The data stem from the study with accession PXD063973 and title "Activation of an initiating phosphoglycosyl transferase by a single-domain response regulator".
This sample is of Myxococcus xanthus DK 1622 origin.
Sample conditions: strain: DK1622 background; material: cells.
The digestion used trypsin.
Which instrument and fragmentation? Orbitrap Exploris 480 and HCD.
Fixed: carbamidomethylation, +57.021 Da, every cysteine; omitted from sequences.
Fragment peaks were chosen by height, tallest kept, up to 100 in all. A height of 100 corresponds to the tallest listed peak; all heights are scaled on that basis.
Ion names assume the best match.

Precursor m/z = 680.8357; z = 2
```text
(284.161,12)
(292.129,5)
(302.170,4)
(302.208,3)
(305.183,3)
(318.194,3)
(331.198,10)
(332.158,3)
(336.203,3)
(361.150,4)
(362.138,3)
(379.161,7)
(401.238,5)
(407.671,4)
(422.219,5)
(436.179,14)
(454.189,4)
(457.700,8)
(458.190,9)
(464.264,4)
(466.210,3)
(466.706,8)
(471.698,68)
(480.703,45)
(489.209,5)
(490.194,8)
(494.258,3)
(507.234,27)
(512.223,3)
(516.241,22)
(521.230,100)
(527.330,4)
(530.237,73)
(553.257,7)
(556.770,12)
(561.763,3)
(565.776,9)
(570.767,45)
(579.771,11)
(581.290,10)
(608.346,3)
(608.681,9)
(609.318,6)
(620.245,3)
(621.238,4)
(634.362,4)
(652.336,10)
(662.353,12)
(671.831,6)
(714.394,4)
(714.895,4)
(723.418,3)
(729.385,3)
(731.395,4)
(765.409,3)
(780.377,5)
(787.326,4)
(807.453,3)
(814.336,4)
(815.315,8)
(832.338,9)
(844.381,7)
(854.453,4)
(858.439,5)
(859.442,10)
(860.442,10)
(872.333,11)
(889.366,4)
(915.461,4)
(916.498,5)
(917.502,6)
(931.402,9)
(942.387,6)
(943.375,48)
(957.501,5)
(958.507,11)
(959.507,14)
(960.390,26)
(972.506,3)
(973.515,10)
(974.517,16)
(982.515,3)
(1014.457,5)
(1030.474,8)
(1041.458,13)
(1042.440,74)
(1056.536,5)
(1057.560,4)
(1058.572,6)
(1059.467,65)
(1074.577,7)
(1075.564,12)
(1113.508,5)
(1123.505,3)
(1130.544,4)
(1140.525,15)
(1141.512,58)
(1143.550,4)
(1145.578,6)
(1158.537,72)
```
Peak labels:
internal YQ 292.129
y3+ 302.208
b3-H2O+ 361.150
b3-NH3+ 362.138
b3+ 379.161
b7-H2O++ 407.671
b8-H2O++ 436.179
internal QMGH 454.189
b9-H2O++ 471.698
b9++ 480.703
b4-H2O+ 489.209
b4-NH3+ 490.194
b10-H2O++ 521.230
b10++ 530.237
b11-H2O++ 570.767
b11++ 579.771
b5-H2O+ 620.245
b5-NH3+ 621.238
precursor-H2O++ 671.831
y8+ 723.418
b7-H2O+ 814.336
b7-NH3+ 815.315
b7+ 832.338
y9+ 854.453
b8-NH3+ 872.333
b8+ 889.366
b9-H2O+ 942.387
b9-NH3+ 943.375
y10+ 982.515
b10-H2O+ 1041.458
b10-NH3+ 1042.440
b10+ 1059.467
a11+ 1130.544
b11-H2O+ 1140.525
b11-NH3+ 1141.512
y11+ 1145.578
b11+ 1158.537
Top hit: QSYQMGHGAVVIA
Probability: 99%
Formula: C59H93N17O18S
Monoisotopic mass: 1359.6605 Da
Precursor error: -2.7 ppm
Bond coverage: 9 of 12
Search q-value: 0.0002
Source protein: Aconitate hydratase (acnA, Q1DCK3)
Position in protein: 434-446
Protein's organism: Myxococcus xanthus
Observed mass: 1359.657 Da
Termini: one end was not made by the enzyme